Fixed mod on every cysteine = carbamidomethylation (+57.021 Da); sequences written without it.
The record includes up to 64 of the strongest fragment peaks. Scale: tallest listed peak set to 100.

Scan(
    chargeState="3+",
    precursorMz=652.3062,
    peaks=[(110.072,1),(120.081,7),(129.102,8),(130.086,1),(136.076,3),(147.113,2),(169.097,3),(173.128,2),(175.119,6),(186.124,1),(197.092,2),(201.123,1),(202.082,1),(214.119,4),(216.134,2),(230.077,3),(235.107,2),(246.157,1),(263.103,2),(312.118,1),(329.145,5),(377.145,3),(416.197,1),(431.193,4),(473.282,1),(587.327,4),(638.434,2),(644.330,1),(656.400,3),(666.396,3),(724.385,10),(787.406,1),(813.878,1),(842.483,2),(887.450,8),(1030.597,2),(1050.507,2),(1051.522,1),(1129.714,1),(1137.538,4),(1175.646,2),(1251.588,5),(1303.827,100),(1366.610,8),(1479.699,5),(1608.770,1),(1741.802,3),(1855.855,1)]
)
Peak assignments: y6 at 724.385, y11 at 1366.610, y7 at 887.450, imm. F at 120.081, y1 at 175.119, y12 at 1479.699, b3 at 329.145, y10 at 1251.588, y9 at 1137.538, b2 at 214.119, y5 at 587.327, NDF internal at 377.145, y14 at 1741.802, imm. Y at 136.076, y8 at 1050.507, b2-NH3 at 197.092, a2 at 186.124, b3-NH3 at 312.118, y15 at 1855.855, imm. H at 110.072, y4 at 473.282, y13 2+ at 813.878, y2 at 246.157, y13-H2O at 1608.770
Best candidate: VNDFLDNSYYHNNLAR
Confidence: 99%
Next best: n/a
Modified residues: none
Molecular formula: C86H123N25O28
Calculated mass: 1953.8969 Da
Matched intensity: 37%
Backbone bonds with an ion: 14 of 15
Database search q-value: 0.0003
Taxon: Brachypodium distachyon
Neutral mass: 1953.897 Da
Order taken from the database: N13-L14

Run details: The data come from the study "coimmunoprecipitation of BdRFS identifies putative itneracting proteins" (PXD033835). Sampled organism(s): Brachypodium distachyon. Recorded for this sample: material: leaf; health: healthy; extract: co-immunoprecipitation eluate, in-gel trypsin digest. Digestion was done with trypsin. Tandem mass spectra were obtained on Q Exactive HF. The software merged each recognised isotope cluster into one peak at charge 1.